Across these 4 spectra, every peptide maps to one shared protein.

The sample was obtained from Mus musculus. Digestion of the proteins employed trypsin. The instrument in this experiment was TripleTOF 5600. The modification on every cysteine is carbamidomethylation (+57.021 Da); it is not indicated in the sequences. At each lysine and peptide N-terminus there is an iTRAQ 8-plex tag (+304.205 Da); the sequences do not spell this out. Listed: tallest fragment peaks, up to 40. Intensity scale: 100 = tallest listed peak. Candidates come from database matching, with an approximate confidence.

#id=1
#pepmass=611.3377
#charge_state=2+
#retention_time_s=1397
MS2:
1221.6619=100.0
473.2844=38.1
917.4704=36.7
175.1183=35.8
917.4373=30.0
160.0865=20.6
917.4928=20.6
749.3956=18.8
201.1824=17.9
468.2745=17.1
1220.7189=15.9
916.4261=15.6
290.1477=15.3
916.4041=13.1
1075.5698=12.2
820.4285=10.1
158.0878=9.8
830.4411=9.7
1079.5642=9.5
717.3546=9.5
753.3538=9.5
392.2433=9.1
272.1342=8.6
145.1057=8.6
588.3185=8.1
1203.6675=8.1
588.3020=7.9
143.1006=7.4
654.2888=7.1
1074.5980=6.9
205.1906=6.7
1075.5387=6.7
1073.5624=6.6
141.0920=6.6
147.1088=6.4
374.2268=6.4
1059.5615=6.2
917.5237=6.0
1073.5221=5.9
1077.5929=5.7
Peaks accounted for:
m/z 175.1183: y1
m/z 272.1342: y2-17
m/z 392.2433: b1
m/z 473.2844: y4
m/z 588.3020: y5
m/z 717.3546: y6
m/z 749.3956: b4
m/z 820.4285: b5
m/z 830.4411: y7
m/z 1221.6619: prec
Suggested sequence: SLEDALNR
Confidence: high

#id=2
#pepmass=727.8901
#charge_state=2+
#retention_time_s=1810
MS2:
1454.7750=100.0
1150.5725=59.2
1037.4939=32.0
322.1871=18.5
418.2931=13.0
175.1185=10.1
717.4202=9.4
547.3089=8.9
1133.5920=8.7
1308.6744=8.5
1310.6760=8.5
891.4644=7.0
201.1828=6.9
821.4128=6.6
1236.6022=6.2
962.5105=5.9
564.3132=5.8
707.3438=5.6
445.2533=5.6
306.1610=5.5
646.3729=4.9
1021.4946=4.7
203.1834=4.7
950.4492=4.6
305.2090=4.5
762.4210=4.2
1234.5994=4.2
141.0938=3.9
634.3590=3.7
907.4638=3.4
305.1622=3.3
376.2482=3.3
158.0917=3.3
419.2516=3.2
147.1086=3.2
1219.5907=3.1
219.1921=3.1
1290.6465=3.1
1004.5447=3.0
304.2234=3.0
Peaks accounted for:
m/z 158.0917: y1-17
m/z 175.1185: y1
m/z 305.1622: y2-17
m/z 305.2090: whole tag
m/z 322.1871: y2
m/z 418.2931: b1
m/z 564.3132: y4
m/z 634.3590: b3
m/z 762.4210: b4
m/z 821.4128: y6
m/z 891.4644: b5
m/z 950.4492: y7
m/z 1004.5447: b6
m/z 1037.4939: y8
m/z 1133.5920: b7
m/z 1454.7750: prec
Suggested sequence: LSEQELEFR
Confidence: high

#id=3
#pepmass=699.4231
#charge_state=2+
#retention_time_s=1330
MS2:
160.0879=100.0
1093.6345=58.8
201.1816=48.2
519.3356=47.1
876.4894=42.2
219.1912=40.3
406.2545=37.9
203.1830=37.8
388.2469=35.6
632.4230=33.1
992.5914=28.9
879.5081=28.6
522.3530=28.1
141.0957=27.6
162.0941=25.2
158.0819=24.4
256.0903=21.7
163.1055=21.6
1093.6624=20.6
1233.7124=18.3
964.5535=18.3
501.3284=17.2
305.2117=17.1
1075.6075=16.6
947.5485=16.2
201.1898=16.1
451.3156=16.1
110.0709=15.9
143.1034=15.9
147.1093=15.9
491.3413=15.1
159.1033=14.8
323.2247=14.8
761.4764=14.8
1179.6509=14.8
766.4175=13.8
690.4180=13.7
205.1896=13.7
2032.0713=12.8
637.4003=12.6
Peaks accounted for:
m/z 305.2117: whole tag
m/z 406.2545: b1
m/z 451.3156: y1
m/z 491.3413: a2
m/z 501.3284: b2-18
m/z 519.3356: b2
m/z 522.3530: y2
m/z 632.4230: b3
m/z 690.4180: prec-18(2+)
m/z 761.4764: b4
m/z 766.4175: y4
m/z 876.4894: b5
m/z 879.5081: y5
m/z 947.5485: b6
m/z 992.5914: y6
Suggested sequence: TIIEDAK
Confidence: high

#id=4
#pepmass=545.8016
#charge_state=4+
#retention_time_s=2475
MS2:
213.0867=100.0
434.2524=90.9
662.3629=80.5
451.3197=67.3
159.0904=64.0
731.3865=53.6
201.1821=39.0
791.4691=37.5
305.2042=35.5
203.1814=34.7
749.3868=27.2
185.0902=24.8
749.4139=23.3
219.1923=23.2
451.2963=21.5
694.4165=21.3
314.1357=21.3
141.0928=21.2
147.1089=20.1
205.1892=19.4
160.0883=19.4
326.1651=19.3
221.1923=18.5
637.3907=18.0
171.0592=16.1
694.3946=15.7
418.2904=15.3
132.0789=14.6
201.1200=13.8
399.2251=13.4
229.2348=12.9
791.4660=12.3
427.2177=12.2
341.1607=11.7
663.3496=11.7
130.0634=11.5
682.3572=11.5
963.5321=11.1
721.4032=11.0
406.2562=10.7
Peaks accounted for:
m/z 159.0904: imm(W)
m/z 185.0902: int. PD-28
m/z 213.0867: int. PD
m/z 314.1357: int. TPD
m/z 341.1607: int. PGW
m/z 399.2251: int. SITP
m/z 406.2562: a1
m/z 427.2177: int. ITPD
m/z 434.2524: b1
m/z 451.3197: y1
m/z 637.3907: y2
m/z 662.3629: b3
m/z 694.4165: y3
m/z 721.4032: a4
m/z 731.3865: b4-18
m/z 749.3868: b4
m/z 791.4691: y4
m/z 963.5321: b6
Suggested sequence: ELDSITPDITPGWK
Confidence: high

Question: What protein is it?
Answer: MICOS complex subunit Mic60 (Immt, Q8CAQ8).

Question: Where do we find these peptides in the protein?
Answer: SLEDALNR (222-229), TIIEDAK (306-312), ELDSITPDITPGWK (371-384), LSEQELEFR (516-524).

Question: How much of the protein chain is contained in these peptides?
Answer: They cover 38 of 757 residues (5%).